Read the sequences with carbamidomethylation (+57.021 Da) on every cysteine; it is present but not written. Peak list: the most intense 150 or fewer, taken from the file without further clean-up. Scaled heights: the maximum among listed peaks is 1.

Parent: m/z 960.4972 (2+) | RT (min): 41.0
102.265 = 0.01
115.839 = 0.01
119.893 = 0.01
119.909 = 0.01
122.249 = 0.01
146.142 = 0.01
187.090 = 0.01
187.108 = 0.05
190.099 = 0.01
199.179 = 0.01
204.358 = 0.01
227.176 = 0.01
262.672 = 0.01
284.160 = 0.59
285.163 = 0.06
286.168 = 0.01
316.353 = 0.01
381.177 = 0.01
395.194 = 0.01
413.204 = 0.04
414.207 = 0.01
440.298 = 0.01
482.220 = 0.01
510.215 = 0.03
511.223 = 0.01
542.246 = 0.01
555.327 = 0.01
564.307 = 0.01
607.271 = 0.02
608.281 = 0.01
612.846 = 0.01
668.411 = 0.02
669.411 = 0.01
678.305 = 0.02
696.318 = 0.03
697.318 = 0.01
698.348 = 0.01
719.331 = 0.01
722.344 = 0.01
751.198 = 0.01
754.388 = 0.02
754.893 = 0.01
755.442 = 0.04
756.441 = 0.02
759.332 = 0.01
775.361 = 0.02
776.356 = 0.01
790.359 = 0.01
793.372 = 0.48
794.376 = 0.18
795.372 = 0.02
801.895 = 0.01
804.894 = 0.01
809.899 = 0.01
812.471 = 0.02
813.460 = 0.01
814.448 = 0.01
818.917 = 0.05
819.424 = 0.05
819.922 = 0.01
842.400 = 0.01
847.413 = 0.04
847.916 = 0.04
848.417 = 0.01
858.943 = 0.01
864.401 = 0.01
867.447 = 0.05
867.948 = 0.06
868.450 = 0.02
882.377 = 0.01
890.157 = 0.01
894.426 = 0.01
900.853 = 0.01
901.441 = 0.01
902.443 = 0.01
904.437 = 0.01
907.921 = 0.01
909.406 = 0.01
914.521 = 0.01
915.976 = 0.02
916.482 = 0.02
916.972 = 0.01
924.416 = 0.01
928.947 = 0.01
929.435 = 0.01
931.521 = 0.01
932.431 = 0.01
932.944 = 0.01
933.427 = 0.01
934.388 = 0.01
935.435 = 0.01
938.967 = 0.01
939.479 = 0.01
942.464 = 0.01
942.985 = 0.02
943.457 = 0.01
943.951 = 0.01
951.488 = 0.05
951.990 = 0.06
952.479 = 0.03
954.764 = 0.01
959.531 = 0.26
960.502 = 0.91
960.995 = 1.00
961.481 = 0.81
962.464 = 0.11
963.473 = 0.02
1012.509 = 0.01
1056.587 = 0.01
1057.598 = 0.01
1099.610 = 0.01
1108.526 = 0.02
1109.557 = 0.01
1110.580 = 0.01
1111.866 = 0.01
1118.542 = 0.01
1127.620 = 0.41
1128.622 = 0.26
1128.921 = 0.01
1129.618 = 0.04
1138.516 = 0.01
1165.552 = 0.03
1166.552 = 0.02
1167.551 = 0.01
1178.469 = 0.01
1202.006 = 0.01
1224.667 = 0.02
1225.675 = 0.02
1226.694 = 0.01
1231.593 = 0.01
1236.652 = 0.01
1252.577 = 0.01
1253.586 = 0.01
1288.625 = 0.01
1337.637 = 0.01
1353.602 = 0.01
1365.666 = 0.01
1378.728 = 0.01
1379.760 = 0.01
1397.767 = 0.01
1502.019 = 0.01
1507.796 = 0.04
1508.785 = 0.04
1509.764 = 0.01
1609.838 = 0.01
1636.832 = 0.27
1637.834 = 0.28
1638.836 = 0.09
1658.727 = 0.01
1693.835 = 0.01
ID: IIGRDLSGFPAPPGEEPPA
Match confidence: 0.99
Chemical formula: C87H134N22O27; Calculated monoisotopic mass: 1918.9789 Da; Backbone bonds with an ion: 14 of 18; Order not fixed by the main ion series: G3-R4, F9-P10, P13-G14
Assigned peaks: y2 (187.108) | a2 (199.179) | b2 (227.176) | y3 (284.160) | y3 13C (285.163) | y3 13C2 (286.168) | internal-PPGE (381.177) | y4-H2O (395.194) | y4 (413.204) | y4 13C (414.207) | b4 (440.298) | internal-PPGEE (510.215) | internal-PPGEE 13C (511.223) | y5 (542.246) | b5 (555.327) | b11²⁺ (564.307) | internal-PPGEEP (607.271) | b12²⁺ (612.846) | b6 (668.411) | b6 13C (669.411) | y7-H2O (678.305) | y7 (696.318) | y7 13C (697.318) | b15²⁺ (754.388) | b15²⁺ 13C (754.893) | b7 (755.442) | b7 13C (756.441) | y8-H2O (775.361) | y8 (793.372) | y8 13C (794.376) | y8 13C2 (795.372) | b16-H2O²⁺ (809.899) | b8 (812.471) | b16²⁺ (818.917) | b16²⁺ 13C (819.424) | b16²⁺ 13C2 (819.922) | y17²⁺ (847.413) | y17²⁺ 13C (847.916) | y17²⁺ 13C2 (848.417) | b17-NH3²⁺ (858.943) | y9 (864.401) | b17²⁺ (867.447) | b17²⁺ 13C (867.948) | b17²⁺ 13C2 (868.450) | b18²⁺ (915.976) | b18²⁺ 13C (916.482) | y10-H2O (943.457) | parent-H2O²⁺ (951.488) | parent-H2O²⁺ 13C (951.990) | parent²⁺ (960.502) | b10 (1056.587) | b10 13C (1057.598) | y11 (1108.526) | b11-NH3 (1110.580) | b11 (1127.620) | b11 13C (1128.622) | b11 13C2 (1129.618) | y12 (1165.552) | y12 13C (1166.552) | y12 13C2 (1167.551) | b12 (1224.667) | b12 13C (1225.675) | y13 (1252.577) | y13 13C (1253.586) | y14 (1365.666) | b14 (1378.728) | b15 (1507.796) | b16 (1636.832) | b16 13C (1637.834) | b16 13C2 (1638.836) | y17 (1693.835)

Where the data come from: Fragmentation was carried out by HCD. These are synthetic peptides, not a digest.